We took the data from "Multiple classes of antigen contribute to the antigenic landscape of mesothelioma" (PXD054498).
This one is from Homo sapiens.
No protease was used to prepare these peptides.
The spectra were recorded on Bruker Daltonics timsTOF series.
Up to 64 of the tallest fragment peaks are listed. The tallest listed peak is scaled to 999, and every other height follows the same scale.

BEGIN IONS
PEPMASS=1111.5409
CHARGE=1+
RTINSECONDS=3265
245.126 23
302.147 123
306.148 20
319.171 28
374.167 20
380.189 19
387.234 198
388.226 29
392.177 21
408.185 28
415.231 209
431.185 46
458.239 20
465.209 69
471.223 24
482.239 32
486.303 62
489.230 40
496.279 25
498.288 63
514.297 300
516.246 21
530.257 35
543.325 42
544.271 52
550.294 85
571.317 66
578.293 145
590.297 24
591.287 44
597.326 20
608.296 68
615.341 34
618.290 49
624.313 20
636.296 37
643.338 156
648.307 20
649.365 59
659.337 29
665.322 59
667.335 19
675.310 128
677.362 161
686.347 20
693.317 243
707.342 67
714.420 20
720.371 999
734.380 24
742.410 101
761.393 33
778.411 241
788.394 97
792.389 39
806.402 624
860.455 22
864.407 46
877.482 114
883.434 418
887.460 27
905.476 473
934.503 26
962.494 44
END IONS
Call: EVYPFGIVGM (firm, 99%)
Monoisotopic mass: 1110.5420 Da
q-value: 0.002
From protein: Cold shock domain-containing protein E1 (CSDE1, O75534)
Protein positions: 630-639
Protein's organism: Homo sapiens
Precursor neutral mass: 1110.534 Da
Order not shown by the fragments: E1-V2
Ions assigned: 245.126: int(PF), 302.147: int(PFG), 306.148: y3, 392.177: b3, 408.185: int(YPF), 415.231: int(PFGI), 465.209: int(YPFG), 489.230: b4, 514.297: int(PFGIV), 571.317: int(PFGIVG), 608.296: a5, 618.290: b5-H2O, 636.296: b5, 665.322: a6, 675.310: b6-H2O, 693.317: b6, 720.371: y7, 778.411: a7, 788.394: b7-H2O, 806.402: b7, 877.482: a8, 883.434: y8, 887.460: b8-H2O, 905.476: b8, 934.503: a9, 962.494: b9